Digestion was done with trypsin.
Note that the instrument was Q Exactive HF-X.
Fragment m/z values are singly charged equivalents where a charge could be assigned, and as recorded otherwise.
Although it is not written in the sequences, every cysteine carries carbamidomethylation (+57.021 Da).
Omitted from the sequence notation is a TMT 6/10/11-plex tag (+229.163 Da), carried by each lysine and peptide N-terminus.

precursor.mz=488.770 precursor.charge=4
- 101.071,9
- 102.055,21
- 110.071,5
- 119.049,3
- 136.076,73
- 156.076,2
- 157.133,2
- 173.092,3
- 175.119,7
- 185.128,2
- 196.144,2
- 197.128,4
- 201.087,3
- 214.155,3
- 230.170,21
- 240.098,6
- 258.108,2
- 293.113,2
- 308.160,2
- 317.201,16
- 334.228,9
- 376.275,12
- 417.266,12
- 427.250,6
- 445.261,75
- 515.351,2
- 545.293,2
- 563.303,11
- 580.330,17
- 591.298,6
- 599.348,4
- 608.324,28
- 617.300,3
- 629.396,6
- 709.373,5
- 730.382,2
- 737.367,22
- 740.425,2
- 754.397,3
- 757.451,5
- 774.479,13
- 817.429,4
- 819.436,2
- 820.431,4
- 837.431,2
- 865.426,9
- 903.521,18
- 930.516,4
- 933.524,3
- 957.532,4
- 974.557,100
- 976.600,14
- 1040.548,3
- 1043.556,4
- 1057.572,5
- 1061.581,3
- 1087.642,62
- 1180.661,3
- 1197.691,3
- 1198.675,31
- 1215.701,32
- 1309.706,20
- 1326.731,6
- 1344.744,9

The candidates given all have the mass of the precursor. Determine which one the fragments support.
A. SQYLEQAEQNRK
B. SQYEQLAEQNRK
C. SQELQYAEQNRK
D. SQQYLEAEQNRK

B; SQYEQLAEQNRK. How many b and y ions does each candidate match? 9 for A, 12 for B, 7 for C and 7 for D.

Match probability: 99%
Fragment matches:
- imm(Q), 101.07
- imm(E), 102.06
- imm(Y), 136.08
- int(LA-CO), 157.13
- int(AE-CO), 173.09
- int(LA), 185.13
- int(AE), 201.09
- tag ion, 230.17
- int(EQ-H2O), 240.10
- int(EQ), 258.11
- int(YE), 293.11
- b(1), 317.20
- y(1), 376.28
- a(2), 417.27
- b(2)-H2O, 427.25
- b(2), 445.26
- y(2)-NH3, 515.35
- a(3), 580.33
- b(3)-NH3, 591.30
- y(8)-H2O^2+, 599.35
- b(3), 608.32
- y(3)-NH3, 629.40
- a(4), 709.37
- b(4), 737.37
- y(4)-NH3, 757.45
- y(4), 774.48
- a(5), 837.43
- b(5), 865.43
- y(5), 903.52
- y(6)-NH3, 957.53
- y(6), 974.56
- y(7), 1087.64
- y(8)-H2O, 1197.69
- y(8)-NH3, 1198.68
- y(8), 1215.70
- y(9)-H2O, 1326.73
- y(9), 1344.74